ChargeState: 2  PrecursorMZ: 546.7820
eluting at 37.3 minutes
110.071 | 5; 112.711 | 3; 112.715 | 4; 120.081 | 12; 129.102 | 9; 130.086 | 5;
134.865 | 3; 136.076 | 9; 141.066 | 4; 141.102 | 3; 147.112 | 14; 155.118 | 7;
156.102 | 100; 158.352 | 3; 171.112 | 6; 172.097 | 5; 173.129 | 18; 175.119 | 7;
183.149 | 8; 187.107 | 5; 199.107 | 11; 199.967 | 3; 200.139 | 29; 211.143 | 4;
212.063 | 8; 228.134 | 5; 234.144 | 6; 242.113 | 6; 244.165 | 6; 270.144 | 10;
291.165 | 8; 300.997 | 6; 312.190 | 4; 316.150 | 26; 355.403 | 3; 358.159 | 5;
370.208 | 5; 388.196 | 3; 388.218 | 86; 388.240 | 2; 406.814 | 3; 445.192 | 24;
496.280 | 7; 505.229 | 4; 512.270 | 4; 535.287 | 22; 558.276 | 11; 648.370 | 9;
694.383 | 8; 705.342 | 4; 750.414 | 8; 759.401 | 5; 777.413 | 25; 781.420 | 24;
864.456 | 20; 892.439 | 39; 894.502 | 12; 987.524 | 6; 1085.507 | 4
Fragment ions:
y1	147.112
y2	234.144
y3	291.165
y4	388.218
y5	535.287
y6	648.370
y7	777.413
y8	892.439
b2	316.150
b3	445.192
b4	558.276
b5	705.342
y1-H2O	129.102
y1-NH3	130.086
y4-H2O	370.208
y7-H2O	759.401
a1	173.129
int PGS	242.113
int DEL	358.159
int DELF	505.229
imm. F	120.081
Sequence: K[Lactyl]DELFPGSK, probability 90%
Modified residues: lactylation on K1; Formula: C49H77N11O17; Bond coverage: 8 of 8

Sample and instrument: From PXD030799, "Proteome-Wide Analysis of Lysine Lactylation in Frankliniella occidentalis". The sample was taken from Frankliniella sp. BIOUG14947-G11. Sample details: material: whole insect; extract: anti-lactyllysine immunoaffinity enrichment. Proteins were digested with trypsin. Instrument used: Q Exactive HF. Fragmentation used: HCD.